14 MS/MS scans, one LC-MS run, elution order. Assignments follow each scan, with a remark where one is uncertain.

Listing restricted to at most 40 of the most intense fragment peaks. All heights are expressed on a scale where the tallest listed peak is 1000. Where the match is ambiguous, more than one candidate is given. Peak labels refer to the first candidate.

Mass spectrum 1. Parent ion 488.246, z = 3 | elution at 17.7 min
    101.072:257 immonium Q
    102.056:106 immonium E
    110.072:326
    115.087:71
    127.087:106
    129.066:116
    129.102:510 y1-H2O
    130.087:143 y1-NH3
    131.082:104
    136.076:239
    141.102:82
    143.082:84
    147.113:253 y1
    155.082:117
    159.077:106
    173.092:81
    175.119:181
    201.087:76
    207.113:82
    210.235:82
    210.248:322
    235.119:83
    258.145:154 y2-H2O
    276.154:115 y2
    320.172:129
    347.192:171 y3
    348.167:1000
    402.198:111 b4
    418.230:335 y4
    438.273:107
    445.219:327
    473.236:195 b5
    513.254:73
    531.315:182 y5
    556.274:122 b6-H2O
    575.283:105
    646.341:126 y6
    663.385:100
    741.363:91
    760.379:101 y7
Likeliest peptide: KSGEATQNDLAAEK with an M+1 precursor [99%]
Matched intensity: 41%; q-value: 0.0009; Residues the ladder does not order: K1-E4, T6-Q7

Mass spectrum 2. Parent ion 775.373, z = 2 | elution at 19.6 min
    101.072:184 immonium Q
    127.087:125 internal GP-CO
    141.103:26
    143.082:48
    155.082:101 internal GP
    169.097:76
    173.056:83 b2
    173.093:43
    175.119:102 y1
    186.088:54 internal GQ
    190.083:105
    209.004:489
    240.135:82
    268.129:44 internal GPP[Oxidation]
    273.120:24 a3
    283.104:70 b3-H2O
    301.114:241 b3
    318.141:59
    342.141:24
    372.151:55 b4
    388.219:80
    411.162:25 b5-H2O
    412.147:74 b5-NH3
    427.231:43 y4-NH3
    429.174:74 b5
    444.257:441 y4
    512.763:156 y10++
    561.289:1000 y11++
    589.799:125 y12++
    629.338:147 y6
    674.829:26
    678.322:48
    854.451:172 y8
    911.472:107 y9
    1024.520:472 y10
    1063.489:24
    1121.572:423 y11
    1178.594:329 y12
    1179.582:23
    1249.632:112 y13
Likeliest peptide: DGQAGPP[Oxidation]GPQGQP[Oxidation]GVR [75%]

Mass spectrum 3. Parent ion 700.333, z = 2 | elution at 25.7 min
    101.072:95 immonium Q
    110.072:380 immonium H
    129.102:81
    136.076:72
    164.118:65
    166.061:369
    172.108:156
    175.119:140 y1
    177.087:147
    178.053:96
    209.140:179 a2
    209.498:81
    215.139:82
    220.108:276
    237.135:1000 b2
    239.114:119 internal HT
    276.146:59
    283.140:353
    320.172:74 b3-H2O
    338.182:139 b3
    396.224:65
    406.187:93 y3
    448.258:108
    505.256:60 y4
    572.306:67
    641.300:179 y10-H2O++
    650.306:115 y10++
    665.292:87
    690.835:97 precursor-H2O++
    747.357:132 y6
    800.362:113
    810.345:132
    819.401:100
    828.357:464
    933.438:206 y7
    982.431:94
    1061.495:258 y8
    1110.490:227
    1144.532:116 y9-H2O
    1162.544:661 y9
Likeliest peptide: VHTQWNQVAC[Carbamidomethyl]R with an M+1 precursor [90%]
Matched intensity: 55%; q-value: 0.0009; Residues the ladder does not order: N6-Q7, A9-C10

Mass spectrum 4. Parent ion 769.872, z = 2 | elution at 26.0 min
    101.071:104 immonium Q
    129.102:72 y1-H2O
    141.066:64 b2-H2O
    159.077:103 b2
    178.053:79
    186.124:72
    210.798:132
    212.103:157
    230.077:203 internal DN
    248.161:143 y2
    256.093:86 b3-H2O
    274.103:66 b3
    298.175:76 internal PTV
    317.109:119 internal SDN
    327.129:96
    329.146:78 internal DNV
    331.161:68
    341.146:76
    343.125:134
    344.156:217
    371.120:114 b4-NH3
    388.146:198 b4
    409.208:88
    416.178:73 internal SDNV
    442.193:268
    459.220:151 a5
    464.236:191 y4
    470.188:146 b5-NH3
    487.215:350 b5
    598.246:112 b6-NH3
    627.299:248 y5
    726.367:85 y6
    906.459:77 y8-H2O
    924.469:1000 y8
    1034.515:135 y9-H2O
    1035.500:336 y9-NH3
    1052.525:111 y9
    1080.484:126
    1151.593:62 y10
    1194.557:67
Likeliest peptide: ASDNVQPTVYSETK [99%]
Matched intensity: 74%; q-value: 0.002; Residues the ladder does not order: A1-S2, P7-T8, S11-E12, T13-K14

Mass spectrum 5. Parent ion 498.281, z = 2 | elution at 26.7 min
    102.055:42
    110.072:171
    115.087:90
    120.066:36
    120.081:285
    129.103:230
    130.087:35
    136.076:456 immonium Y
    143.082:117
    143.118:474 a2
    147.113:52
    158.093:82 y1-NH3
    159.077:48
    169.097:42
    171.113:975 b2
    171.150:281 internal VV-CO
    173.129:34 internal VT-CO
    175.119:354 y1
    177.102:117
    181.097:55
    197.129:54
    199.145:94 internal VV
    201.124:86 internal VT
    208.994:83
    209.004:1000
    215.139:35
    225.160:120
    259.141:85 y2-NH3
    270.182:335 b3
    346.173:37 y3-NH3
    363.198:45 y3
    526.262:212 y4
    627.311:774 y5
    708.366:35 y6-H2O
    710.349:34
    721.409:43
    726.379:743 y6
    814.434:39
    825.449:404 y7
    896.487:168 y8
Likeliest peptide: VAVVTYSTR [99%]
Matched intensity: 68%; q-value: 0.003; Residues the ladder does not order: S7-T8

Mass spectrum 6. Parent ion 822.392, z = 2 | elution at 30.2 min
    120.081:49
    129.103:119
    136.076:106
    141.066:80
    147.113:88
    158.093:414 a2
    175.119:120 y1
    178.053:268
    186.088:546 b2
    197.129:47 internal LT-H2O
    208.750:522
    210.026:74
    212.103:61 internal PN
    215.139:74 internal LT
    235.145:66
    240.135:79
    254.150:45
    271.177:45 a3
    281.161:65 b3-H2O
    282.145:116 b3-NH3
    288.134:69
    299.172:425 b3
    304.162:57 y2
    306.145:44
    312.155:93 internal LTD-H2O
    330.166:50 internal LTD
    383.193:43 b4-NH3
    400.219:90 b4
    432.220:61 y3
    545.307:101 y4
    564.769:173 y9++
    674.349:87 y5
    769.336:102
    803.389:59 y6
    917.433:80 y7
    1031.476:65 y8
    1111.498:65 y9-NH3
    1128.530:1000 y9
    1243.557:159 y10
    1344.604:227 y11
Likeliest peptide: NALTDPNNEELQER with an M+1 precursor [99%]
Matched intensity: 72%; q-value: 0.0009; Residues the ladder does not order: N1-A2

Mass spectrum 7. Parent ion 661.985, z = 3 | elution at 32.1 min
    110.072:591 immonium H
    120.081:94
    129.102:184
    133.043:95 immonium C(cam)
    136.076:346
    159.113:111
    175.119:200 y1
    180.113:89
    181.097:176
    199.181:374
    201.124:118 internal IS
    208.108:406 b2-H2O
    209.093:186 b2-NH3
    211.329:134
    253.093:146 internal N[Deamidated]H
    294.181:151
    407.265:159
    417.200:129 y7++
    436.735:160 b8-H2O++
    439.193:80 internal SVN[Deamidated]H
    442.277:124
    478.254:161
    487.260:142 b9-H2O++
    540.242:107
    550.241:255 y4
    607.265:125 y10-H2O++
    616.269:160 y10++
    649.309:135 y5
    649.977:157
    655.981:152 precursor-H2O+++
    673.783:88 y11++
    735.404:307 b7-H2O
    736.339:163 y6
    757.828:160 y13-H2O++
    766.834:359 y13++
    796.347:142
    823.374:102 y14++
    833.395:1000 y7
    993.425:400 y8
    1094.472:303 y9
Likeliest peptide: QPLISVN[Deamidated]HTC[Carbamidomethyl]PSVC[Carbamidomethyl]TNR [99%]
Matched intensity: 70%; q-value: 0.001; Residues the ladder does not order: Q1-L3, S5-V6, C14-N16

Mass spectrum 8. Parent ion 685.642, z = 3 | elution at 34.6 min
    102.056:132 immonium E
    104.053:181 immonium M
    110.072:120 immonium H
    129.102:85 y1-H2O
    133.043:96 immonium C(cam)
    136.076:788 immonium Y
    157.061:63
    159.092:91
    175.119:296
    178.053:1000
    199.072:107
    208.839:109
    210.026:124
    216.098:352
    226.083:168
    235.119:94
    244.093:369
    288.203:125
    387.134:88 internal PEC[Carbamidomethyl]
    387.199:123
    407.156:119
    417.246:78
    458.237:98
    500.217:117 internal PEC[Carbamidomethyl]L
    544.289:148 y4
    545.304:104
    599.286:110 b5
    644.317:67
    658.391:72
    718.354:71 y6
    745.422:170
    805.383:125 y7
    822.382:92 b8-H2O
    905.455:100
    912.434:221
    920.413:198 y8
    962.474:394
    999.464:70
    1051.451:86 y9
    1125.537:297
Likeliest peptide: VPEC[Carbamidomethyl]LPGSYMDSSSPHYK with an M+1 precursor [90%]
Matched intensity: 34%; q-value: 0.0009; Residues the ladder does not order: V1-L5, P6-Y9, P15-K18

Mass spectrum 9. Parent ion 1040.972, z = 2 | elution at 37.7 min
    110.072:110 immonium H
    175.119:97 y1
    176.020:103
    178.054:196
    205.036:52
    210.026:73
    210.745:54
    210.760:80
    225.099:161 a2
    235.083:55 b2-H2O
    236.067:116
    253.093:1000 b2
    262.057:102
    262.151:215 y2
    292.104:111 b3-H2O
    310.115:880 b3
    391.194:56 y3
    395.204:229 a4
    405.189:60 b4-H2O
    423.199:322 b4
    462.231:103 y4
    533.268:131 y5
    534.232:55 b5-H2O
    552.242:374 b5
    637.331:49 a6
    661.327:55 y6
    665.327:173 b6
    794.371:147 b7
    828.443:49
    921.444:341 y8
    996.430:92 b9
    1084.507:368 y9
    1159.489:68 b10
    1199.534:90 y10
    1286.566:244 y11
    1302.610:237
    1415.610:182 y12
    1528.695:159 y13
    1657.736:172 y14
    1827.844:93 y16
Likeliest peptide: DHGIELESDYPYQAAESR with an M+1 precursor [99%]
Matched intensity: 85%; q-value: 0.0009; Residues the ladder does not order: D1-H2, P11-Y12

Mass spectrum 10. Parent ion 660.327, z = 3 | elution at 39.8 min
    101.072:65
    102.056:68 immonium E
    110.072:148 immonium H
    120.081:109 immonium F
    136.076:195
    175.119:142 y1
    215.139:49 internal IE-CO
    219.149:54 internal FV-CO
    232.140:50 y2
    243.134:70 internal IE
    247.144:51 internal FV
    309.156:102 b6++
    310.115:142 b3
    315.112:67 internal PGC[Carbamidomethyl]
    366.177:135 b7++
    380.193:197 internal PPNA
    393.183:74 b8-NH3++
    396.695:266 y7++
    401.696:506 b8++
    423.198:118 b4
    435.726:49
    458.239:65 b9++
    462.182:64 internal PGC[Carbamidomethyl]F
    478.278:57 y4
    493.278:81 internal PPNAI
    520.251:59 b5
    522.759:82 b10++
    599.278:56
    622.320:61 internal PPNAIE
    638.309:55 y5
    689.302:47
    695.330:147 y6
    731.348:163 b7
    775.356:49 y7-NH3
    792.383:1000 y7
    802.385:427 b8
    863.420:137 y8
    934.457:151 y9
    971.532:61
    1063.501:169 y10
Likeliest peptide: DGHIPPNAIEAAPGC[Carbamidomethyl]FVGR with an M+1 precursor [99%]
Matched intensity: 92%; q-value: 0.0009; Residues the ladder does not order: D1-H3, F16-V17

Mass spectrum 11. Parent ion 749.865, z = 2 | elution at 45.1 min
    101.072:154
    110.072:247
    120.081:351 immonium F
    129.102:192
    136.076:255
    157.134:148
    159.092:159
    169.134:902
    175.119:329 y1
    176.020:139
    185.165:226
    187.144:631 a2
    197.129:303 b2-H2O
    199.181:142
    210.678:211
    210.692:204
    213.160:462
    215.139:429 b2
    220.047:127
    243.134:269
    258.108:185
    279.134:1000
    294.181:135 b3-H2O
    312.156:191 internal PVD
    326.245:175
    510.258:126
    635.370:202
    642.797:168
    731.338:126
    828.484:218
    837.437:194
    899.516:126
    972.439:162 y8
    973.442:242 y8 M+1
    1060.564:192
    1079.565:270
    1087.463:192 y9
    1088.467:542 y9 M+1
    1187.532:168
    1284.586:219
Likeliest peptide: TIPVDGNAFC[Carbamidomethyl]FTR with an M+1 precursor [80%]

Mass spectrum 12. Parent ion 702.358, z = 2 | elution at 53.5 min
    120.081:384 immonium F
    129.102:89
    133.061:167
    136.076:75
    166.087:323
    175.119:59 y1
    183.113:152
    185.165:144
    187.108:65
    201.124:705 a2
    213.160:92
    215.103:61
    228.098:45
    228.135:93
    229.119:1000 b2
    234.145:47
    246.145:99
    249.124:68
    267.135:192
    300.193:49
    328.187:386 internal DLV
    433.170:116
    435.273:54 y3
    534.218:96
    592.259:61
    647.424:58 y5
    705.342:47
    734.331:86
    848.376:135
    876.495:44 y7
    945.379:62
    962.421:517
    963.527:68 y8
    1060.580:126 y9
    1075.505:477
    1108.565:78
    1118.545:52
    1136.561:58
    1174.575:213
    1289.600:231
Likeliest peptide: DLDPSNDLVFLR [85%]
Matched intensity: 42%; Residues the ladder does not order: D1-L2, N6-D7, L8-V9, F10-L11

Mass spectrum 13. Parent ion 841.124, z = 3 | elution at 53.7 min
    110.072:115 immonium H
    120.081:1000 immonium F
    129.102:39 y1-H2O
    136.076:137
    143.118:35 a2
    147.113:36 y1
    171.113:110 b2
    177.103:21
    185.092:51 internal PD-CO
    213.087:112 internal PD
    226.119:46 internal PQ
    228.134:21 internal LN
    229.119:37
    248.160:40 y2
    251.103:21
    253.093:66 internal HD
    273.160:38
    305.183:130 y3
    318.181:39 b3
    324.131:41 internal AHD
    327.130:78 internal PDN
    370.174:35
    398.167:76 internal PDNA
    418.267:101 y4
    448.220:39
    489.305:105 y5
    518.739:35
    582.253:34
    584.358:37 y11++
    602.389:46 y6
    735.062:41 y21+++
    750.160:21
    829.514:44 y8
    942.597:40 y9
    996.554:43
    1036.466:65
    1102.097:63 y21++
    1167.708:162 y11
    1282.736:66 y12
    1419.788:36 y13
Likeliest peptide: IGFPDNATTIAHDPQLNLLAIGTK with an M+1 precursor [99%]
Matched intensity: 84%; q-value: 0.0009; Residues the ladder does not order: I1-G2, P4-A11, P14-Q15, N17-L18

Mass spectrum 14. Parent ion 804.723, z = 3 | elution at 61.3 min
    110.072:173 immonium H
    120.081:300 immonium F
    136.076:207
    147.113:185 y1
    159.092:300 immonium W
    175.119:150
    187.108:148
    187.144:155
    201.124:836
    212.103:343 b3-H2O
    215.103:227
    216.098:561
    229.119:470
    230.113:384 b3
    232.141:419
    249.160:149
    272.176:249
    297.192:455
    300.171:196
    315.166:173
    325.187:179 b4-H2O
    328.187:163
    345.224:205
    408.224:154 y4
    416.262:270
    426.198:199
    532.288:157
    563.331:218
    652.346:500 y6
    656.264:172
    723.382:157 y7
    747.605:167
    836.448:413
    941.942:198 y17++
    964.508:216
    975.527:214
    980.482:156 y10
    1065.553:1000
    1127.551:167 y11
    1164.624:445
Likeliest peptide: AGTIWINEFDHFDAAAPFGGFK with an M+1 precursor [90%]
Matched intensity: 28%; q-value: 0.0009; Residues the ladder does not order: A1-T3, I4-W5, I6-H11, D13-A15, P17-F18, G19-F21

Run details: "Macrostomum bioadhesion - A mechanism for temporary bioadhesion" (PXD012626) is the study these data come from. Organism(s): Macrostomum lignano. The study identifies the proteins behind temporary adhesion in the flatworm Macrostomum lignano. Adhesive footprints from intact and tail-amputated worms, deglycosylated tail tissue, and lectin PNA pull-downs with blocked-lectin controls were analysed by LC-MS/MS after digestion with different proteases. Sample conditions: strain: DV1; material: tail tissue; extract: deglycosylated. Enzyme: trypsin. Acquisition details: instrument Q Exactive, fragmentation HCD.